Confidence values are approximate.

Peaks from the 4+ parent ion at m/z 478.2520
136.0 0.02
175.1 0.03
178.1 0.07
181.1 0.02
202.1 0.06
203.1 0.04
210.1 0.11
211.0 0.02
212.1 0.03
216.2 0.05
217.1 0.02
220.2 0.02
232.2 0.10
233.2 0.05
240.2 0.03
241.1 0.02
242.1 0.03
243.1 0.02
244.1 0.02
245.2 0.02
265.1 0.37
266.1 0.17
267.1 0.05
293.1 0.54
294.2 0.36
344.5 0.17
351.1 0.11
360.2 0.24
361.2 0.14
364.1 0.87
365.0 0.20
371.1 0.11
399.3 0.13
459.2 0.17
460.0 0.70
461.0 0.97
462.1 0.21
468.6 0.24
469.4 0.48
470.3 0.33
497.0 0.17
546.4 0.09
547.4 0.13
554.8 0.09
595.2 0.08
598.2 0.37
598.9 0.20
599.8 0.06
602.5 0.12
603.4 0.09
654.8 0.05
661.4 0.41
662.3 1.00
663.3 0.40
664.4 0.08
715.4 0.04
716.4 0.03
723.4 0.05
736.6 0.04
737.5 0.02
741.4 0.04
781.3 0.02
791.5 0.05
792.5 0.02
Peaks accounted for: 736.6 = y6+, 554.8 = y9++ +DQ(deam)K, 598.2 = y10++ +S, 399.3 = y10+++, 654.8 = y11++ +I, 216.2 = b2+ +SQ, 715.4 = b6+, 459.2 = b8++ +SD, 242.1 = y2-H2O+, 602.5 = b5+ or y15-H2O+++, 737.5 = y6+ iso1
Proposed sequence: SQKEEISDQ(deam)KPIEHIK - 0.75
Neutral mass: 1908.979 Da

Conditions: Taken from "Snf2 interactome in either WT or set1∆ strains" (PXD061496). Taxon: Saccharomyces cerevisiae. Sample details: material: Snf2-GFP affinity purification; extract: GFP nanobody pull-down, in-gel trypsin digest. Proteins were proteolysed with trypsin. Instrument for these spectra: Orbitrap Fusion. Fragments were measured at unit resolution, so match them within 0.5 m/z.